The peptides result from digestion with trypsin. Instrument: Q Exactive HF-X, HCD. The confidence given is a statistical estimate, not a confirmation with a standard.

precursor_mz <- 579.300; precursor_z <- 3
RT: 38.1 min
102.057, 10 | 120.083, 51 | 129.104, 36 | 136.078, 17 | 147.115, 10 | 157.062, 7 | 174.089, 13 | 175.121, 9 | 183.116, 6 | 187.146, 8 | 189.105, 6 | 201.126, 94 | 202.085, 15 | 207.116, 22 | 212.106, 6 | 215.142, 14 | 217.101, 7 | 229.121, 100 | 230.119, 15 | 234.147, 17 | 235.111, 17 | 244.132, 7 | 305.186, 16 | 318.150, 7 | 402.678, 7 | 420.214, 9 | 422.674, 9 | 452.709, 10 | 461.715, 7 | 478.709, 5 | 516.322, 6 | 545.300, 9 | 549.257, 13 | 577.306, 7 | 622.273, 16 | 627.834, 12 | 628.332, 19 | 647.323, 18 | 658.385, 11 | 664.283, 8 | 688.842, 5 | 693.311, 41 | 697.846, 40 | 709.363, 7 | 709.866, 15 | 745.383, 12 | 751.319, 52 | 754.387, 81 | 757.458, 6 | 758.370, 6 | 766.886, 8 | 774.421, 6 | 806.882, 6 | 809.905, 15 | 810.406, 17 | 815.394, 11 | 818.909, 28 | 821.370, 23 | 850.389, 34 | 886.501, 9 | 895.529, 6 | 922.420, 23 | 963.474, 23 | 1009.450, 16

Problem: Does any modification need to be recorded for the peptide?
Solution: No, none.

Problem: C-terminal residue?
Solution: K (lysine).

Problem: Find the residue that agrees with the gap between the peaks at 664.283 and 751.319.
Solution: Delta = 87.036; match: serine (S) (residue mass 87.032).

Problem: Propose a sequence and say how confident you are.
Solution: VELTSDKLVSDEDASK - confident

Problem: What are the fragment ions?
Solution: 147.115 is y1, 234.147 is y2, 305.186 is y3, 420.214 is y4, 549.257 is y5, 664.283 is y6, 751.319 is y7, 850.389 is y8, 963.474 is y9, 647.323 is y12^2+, 697.846 is y13^2+, 754.387 is y14^2+, 818.909 is y15^2+, 229.121 is b2, 886.501 is b8, 129.104 is y1-H2O, 688.842 is y13-H2O^2+, 745.383 is y14-H2O^2+, 809.905 is y15-H2O^2+, 201.126 is a2, 187.146 is int LT-CO, 215.142 is int LT, 244.132 is int DK, 102.057 is imm(E), 810.406 is y15-H2O^2+ iso1